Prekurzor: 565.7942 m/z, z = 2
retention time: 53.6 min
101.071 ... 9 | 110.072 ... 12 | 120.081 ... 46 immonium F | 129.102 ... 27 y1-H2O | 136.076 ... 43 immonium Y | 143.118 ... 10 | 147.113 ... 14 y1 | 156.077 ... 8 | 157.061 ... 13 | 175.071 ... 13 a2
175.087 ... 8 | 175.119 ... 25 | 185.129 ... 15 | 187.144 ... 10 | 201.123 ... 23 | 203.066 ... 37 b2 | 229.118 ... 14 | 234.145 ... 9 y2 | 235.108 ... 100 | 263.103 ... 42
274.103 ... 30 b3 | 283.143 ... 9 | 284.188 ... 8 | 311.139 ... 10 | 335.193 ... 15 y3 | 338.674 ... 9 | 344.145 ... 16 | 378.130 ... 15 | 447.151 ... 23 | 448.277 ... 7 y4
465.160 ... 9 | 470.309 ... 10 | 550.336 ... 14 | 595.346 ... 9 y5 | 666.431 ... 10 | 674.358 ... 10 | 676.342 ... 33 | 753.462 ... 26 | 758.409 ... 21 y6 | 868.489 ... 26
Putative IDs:
  SDAVYFLTSK (0.90)
Elemental formula: C52H79N11O17; Precursor mass error: +7.3 ppm; Organism: Drosophila melanogaster; Observed mass: 1129.574 Da; Peptide ends: one end was not made by the enzyme; Order not shown by the fragments: S1-D2

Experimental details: Sample from Drosophila melanogaster. Proteins were cut into peptides with trypsin. Mass spectrometer Q Exactive, fragmentation HCD.